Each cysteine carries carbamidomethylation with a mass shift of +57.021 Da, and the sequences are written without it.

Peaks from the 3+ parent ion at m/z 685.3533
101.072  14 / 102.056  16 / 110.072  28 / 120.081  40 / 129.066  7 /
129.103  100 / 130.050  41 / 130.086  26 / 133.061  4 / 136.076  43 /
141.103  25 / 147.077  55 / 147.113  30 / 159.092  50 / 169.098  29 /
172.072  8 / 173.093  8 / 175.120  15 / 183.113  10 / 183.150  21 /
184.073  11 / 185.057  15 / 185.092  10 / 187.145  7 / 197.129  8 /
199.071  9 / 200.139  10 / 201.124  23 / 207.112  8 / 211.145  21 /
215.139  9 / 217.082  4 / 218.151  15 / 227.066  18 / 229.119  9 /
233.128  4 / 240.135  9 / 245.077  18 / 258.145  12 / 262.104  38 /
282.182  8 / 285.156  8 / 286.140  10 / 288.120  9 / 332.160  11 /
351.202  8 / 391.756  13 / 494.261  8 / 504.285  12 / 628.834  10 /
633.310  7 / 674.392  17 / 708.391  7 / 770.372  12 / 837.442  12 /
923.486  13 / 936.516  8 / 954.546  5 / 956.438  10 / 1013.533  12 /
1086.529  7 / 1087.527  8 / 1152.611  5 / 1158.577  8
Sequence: KFLDGIYVSEKGNIVEDQ
Confidence: fairly confident
Mods: none
Chemical formula: C92H144N22O31
Calculated monoisotopic mass: 2053.0368 Da
Mass error: +0.6 ppm
Intensity explained: 33%
Cleavages seen: 7 of 17
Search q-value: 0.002
Species: Neurospora crassa
Stretches of unproven order: K1-D4, G5-I6, S9-E10, K11-E16
Labelled peaks:
y1+: 147.077
Y immonium: 136.076
y1-NH3+: 130.050
F immonium: 120.081
y2+: 262.104
y2-NH3+: 245.077
b6+: 674.392
E immonium: 102.056
Q immonium: 101.072
b4+: 504.285
b7+: 837.442
internal LDG: 286.140
b8+: 936.516
internal GNI: 285.156
y1-H2O+: 129.066
b10+: 1152.611

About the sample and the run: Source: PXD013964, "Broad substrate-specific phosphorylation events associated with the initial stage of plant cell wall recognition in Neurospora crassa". Organism of origin: Neurospora crassa. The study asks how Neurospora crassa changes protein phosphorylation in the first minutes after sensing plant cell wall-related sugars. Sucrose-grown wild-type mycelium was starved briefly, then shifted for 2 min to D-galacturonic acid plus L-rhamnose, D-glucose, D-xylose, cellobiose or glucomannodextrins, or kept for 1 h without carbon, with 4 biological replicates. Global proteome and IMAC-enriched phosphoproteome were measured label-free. Conditions of this sample: strain: FGSC 2489; genotype: wild type; medium: Vogel's salts, pre-grown on 2% sucrose; treatment: D-galacturonic acid + L-rhamnose; dose: 1 mM each; time: 2 minute. Protease for the digest: trypsin. Mass spectrometer: Q Exactive.